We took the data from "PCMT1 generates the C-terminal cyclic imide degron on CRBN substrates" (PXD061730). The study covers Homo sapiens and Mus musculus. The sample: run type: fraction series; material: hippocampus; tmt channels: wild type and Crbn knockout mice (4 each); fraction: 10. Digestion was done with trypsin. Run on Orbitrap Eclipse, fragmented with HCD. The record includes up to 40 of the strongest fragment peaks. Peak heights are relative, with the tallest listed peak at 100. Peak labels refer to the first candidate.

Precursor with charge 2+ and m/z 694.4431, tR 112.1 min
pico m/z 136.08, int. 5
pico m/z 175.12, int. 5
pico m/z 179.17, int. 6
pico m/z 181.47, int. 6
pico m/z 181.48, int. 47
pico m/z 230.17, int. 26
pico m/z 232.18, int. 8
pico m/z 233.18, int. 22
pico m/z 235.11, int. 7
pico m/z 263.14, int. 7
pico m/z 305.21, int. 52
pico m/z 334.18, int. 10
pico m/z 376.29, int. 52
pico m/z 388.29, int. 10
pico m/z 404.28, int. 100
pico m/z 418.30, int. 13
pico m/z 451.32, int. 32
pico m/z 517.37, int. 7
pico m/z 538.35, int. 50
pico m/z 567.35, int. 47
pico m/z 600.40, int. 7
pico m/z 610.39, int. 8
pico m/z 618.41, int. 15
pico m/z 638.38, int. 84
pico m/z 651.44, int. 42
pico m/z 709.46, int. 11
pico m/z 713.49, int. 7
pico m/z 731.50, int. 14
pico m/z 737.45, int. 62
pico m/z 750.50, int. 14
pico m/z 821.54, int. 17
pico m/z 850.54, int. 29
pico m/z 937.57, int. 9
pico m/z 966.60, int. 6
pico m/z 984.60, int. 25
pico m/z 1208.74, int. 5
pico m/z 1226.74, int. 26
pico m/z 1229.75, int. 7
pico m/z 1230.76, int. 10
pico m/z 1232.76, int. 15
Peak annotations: {"y1 +K[TMTpro]": 451.32, "y2 +S": 538.35, "y3 +L": 651.44, "y4 +V": 750.50, "y5 +A": 821.54, "y6 +Y": 984.60, "b1 +[TMTpro]-V": 404.28, "b2 +Y": 567.35, "b3 +A": 638.38, "b4 +V": 737.45, "b5 +L": 850.54, "b6 +S": 937.57, "y6-H2O": 966.60, "a1": 376.29, "a3": 610.39, "a4": 709.46, "internal YA": 235.11, "internal YAV": 334.18, "Imm-Y": 136.08, "whole tag": 305.21}
Assignment: [TMTpro]-VYAVLSK[TMTpro]
Confidence: 99%
Modifications: a TMTpro tag on the N-terminus and a TMTpro tag on K7; Theoretical neutral mass: 1386.8732 Da; Mass error: -1.1 ppm; Cleavages seen: 6 of 6; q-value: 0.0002; Observed mass: 1386.872 Da; Stretches of unproven order: none